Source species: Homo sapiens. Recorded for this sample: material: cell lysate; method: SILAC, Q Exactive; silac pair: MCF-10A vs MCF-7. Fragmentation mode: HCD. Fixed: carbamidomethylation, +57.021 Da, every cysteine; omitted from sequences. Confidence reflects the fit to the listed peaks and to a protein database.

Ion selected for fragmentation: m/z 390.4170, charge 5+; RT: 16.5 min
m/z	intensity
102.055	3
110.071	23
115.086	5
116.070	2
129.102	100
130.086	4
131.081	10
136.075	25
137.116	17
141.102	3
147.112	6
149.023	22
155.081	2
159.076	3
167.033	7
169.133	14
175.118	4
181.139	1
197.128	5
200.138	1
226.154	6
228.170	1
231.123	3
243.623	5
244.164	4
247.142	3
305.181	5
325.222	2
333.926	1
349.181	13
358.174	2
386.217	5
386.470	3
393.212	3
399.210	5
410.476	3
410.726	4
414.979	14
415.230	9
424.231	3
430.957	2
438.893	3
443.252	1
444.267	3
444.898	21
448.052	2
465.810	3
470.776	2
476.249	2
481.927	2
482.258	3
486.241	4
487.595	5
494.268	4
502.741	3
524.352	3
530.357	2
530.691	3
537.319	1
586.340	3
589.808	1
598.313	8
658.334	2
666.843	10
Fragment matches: 175.12 y1, 349.18 y3, 486.24 y4, 243.62 y4++, 358.17 y7++, 598.31 y12++, 399.21 y12+++, 666.84 y13++, 444.90 y13+++, 487.60 y14+++, 589.81 y12-NH3++, 325.22 internal KPV, 110.07 H immonium, 136.08 Y immonium
Sequence: YKPVKHGRPGIGATHSSR, probable
Monoisotopic mass: 1947.0551 Da; Precursor mass error: -3.3 ppm; Explained intensity: 29%; Bond coverage: 7 of 17; From protein: Small ribosomal subunit protein uS19 (RPS15, P62841); Location: 123-140